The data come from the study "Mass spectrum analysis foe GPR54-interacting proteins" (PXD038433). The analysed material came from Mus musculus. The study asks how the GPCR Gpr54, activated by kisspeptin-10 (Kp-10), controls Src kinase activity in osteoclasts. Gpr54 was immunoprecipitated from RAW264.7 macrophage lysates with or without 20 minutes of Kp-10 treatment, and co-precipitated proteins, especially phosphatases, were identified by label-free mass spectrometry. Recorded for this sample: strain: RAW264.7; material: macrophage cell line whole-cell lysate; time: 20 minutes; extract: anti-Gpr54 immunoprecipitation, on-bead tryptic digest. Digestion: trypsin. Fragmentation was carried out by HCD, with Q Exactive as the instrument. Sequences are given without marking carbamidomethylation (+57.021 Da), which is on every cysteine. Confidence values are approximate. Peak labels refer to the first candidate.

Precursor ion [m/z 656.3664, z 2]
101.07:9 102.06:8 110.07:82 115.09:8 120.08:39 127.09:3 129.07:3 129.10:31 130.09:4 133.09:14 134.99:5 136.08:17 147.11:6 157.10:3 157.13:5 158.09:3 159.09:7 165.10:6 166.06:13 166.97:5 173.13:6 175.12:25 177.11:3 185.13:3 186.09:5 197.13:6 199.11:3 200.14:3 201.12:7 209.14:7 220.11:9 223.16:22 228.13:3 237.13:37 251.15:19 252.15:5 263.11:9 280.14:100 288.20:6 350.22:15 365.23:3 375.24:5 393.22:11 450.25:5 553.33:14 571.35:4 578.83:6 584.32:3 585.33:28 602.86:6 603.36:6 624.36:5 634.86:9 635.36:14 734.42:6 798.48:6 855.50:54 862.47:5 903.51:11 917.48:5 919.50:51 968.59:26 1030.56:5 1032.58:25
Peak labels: b2 = 280.14; immonium H = 110.07; y8-CH4SO = 855.50; y8 = 919.50; y10^2 = 585.33; y9-CH4SO = 968.59; y9 = 1032.58; y1 = 175.12; internal HI-CO = 223.16; internal HI = 251.15; y10-CH4SO^2 = 553.33; y5 = 635.36; b3 = 393.22; immonium Q = 101.07; a1 = 115.09; internal SI = 201.12; y2 = 288.20; internal SI-CO = 173.13; y6 = 734.42; a2 = 252.15; y3 = 375.24; internal GQ = 186.09; b4 = 450.25; p-CH4SO^2 = 624.36; y5-CH4SO = 571.35; a3 = 365.23; internal QV = 228.13; y1-NH3 = 158.09; internal QV-CO = 200.14
Possible identities:
* (+43.01)-VHIGQVIM(+15.99)SIR, probability 0.90
Formula: C56H98N18O16S; Calculated mass: 1310.7129 Da; Share of listed intensity explained: 63%; Stretches of unproven order: I7-M8